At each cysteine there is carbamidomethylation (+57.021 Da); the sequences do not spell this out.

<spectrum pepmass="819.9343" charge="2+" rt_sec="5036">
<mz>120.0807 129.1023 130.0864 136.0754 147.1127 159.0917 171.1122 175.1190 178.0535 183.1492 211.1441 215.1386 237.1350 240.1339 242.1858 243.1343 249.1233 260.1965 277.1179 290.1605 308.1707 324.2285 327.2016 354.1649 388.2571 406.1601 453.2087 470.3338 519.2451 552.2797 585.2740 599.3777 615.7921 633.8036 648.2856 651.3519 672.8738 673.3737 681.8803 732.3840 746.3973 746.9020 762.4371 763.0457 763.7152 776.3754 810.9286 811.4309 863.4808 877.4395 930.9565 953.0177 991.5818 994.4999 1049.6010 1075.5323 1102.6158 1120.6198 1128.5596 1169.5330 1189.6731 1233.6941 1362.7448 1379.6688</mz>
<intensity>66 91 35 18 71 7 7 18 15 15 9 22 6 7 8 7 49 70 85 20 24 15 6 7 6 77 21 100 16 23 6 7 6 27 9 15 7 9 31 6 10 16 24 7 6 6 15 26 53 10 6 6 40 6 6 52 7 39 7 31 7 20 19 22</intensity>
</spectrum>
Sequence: FEELEKTYEPLLK - 0.99
Mods: none
Formula: C77H119N15O24
Share of listed intensity explained: 80%
Bonds covered: 12 of 12
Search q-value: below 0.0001
Taxon: Nematostella vectensis
Observed mass: 1637.854 Da
Order not shown by the fragments: none
Labelled peaks:
y1 +K 147.1127
y2 +L 260.1965
y4 +PL 470.3338
y5 +E 599.3777
y6 +Y 762.4371
y7 +T 863.4808
y8 +K 991.5818
y9 +E 1120.6198
y10 +L 1233.6941
y11 +E 1362.7448
y11^2+ 681.8803
y12^2+ +E 746.3973
b2 +FE 277.1179
b3 +E 406.1601
b4 +L 519.2451
b5 +E 648.2856
b6 +K 776.3754
b7 +T 877.4395
b9 +YE 1169.5330
b9^2+ 585.2740
b10^2+ +P 633.8036
b11 +L 1379.6688
y1-18 129.1023
y1-17 130.0864
y2-18 242.1858
y9-18 1102.6158
y11-18^2+ 672.8738
y11-17^2+ 673.3737
a2 249.1233
precursor-18^2+ 810.9286
precursor-17^2+ 811.4309
internal PL-28 183.1492
internal PL 211.1441
internal EL-28 215.1386
internal EL 243.1343
internal PLL 324.2285
imm(F) 120.0807
imm(Y) 136.0754
y12^2+ M+1 746.9020

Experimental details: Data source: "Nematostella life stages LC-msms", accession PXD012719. Sample: Nematostella vectensis. Enzyme used for proteolysis: trypsin. Mass spectrometer Q Exactive, fragmentation HCD.